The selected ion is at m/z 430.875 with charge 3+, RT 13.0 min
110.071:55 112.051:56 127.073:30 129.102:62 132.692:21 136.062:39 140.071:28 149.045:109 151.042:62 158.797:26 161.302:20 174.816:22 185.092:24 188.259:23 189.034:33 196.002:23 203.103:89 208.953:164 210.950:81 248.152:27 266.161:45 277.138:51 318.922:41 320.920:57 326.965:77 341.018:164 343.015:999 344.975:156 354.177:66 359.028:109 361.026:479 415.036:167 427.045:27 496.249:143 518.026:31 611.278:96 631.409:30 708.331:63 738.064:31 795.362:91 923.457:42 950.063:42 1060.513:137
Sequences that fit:
1. TEHKSPDGRTY [99%]
Mods: none | Formula: C54H83N17O20 | Calculated mass: 1289.6000 Da | Cleavages seen: 6 of 10 | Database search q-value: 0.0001 | Protein match: Pre-mRNA-processing factor 40 homolog A (PRPF40A, O75400) | Order taken from the database: T1-E2, G8-Y11
Explained peaks: 110.07: Imm-H; 203.10: a2; 354.18: y9^3; 496.25: b4; 611.28: y5; 708.33: y6; 795.36: b7; 923.46: y8; 1060.51: y9

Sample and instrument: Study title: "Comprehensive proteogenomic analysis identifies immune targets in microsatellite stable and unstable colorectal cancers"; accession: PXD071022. Sampled organism(s): Homo sapiens. The sample: material: primary tumor tissue (sigmoid colon); clinical group: colon adenocarcinoma; extract: HLA class I peptides (W6/32 immunoprecipitation). Which protease was used? None; the peptides were measured undigested. Acquisition instrument: Orbitrap Ascend.